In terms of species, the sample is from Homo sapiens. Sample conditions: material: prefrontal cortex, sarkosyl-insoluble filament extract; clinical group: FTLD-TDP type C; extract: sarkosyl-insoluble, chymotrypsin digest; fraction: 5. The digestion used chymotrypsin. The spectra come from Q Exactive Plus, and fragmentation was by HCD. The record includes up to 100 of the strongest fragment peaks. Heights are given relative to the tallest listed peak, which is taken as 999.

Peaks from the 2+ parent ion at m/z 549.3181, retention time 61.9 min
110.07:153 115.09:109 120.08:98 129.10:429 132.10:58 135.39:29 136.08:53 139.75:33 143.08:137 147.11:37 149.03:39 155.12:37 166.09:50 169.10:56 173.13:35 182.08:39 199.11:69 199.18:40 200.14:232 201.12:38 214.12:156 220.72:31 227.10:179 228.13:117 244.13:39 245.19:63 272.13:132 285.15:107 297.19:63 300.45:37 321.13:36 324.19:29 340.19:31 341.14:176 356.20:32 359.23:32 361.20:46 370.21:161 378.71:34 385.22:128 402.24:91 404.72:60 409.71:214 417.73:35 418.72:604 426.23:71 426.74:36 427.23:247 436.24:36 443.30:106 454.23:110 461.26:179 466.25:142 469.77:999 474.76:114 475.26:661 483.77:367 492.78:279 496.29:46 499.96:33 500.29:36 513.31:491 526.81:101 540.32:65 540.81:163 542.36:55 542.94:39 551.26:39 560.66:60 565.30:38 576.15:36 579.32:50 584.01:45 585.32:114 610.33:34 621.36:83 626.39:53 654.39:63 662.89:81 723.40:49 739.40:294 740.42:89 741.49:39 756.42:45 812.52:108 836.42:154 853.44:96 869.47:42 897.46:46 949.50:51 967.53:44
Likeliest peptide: RDLKPENLL
Certainty: about even
Competing matches: RDLKPENIL, less likely; RDIKPENLL, less likely; RDIKPENIL, less likely
Peak assignments for the first candidate: 475.26 = b8-NH3++; 418.72 = b7-NH3++; 513.31 = b4; 483.77 = b8++; 739.40 = b6; 427.23 = b7++; 341.14 = int. PEN; 540.81 = p-NH3++; 370.21 = b6++; 836.42 = b7-NH3; 272.13 = b2; 385.22 = b3; 474.76 = b8-H2O++; 585.32 = y5; 454.23 = int. PENL; 853.44 = b7; 540.32 = p-H2O++; 245.19 = y2; 132.10 = y1; 949.50 = b8-NH3; 361.20 = b6-H2O++; 496.29 = b4-NH3; 359.23 = y3